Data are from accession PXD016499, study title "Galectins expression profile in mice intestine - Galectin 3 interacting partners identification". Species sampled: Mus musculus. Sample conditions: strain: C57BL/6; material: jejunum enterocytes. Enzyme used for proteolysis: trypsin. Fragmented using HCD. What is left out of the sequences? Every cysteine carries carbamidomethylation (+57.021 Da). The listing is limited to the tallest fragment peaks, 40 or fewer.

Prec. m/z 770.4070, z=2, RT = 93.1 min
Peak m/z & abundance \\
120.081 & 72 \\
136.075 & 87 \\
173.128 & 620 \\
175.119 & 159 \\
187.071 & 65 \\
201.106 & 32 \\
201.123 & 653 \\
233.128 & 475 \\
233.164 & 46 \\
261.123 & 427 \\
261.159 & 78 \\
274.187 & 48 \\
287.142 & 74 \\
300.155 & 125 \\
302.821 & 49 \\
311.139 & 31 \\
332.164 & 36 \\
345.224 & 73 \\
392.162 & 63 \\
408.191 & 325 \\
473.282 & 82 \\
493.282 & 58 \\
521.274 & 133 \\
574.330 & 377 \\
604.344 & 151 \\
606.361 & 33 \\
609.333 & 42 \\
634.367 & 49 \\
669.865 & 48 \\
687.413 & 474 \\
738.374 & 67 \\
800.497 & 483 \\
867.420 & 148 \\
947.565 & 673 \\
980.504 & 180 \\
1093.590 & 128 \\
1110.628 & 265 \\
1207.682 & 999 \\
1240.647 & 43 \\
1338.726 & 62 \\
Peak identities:
120.08: Imm-F
175.12: y1
187.07: b2
300.16: b3
609.33: y5
738.37: y6
867.42: y7
980.50: y8
1093.59: y9
1240.65: y10
First choice: GELFLLEESSIFR [0.90]
Elemental formula: C71H110N16O22; Calculated mass: 1538.7981 Da; Intensity explained: 13%; Backbone bonds with an ion: 8 of 12; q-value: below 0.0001; Order not fixed by the main ion series: G1-E2, S9-F12
Probable co-eluting peptide: SLMPYFLLTQAVR [z=2] - b2 201.12, y2 274.19, b3 332.16, y3 345.22, y4 473.28, y5 574.33, y6 687.41, y7 800.50, y8 947.57, y9 1110.63, y10 1207.68, y11 1338.73